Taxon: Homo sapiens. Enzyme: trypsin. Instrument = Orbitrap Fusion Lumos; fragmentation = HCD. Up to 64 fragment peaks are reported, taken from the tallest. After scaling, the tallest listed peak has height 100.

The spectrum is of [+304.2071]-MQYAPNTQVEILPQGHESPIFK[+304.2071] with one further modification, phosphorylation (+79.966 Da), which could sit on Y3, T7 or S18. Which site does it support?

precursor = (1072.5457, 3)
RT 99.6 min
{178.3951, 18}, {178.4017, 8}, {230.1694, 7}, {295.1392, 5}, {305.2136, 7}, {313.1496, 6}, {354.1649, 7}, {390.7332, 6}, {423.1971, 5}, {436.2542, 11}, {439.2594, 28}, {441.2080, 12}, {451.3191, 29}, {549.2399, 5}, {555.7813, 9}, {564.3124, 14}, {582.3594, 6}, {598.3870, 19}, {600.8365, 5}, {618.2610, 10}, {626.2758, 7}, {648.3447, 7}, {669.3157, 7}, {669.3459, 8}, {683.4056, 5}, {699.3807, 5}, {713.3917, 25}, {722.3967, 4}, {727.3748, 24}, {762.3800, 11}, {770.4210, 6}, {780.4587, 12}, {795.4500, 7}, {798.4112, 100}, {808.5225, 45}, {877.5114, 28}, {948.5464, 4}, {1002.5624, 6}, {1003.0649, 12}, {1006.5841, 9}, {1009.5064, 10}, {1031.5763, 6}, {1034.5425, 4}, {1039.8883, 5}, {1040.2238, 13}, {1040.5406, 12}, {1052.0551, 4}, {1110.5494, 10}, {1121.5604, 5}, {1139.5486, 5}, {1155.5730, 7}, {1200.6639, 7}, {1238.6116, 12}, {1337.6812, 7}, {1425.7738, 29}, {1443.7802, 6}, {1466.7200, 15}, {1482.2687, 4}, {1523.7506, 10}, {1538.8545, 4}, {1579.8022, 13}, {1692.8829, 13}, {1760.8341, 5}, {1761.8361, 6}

The assignment to S18 agrees with b10+ at 1466.7200, b11+ at 1579.8022 and b12+ at 1692.8829, while the assignment to T7 does not. Evidence: b3+ at 727.3748, b4+ at 798.4112 and b10+ at 1466.7200. Fits S18. Does not fit Y3. The modified site is S18, giving [+304.2071]-MQYAPNTQVEILPQGHES[+79.9663]PIFK[+304.2071].

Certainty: 90%
Labelled peaks: 451.32 is y1+, 598.39 is y2+, 808.52 is y4+, 1523.75 is y10+, 762.38 is y10++, 436.25 is b1+, 564.31 is b2+, 727.37 is b3+, 798.41 is b4+, 1009.51 is b6+, 1110.55 is b7+, 1238.61 is b8+, 1337.68 is b9+, 1466.72 is b10+, 1579.80 is b11+, 1692.88 is b12+, 1006.58 is y6-H3PO4+, 1200.66 is y8-H3PO4+, 600.84 is y8-H3PO4++, 1425.77 is y10-H3PO4+, 713.39 is y10-H3PO4++, 1538.85 is y11-H3PO4+, 1155.57 is b18-H3PO4++, 699.38 is a3+, 770.42 is a4+, 1039.89 is precursor-H3PO4+++, 295.14 is PNT-H2O internal, 313.15 is PNT internal, 441.21 is PNTQ internal, 549.24 is PQGHE internal, 669.32 is PNTQVE internal, 305.21 is whole tag, 1040.22 is precursor-H3PO4+++ isotope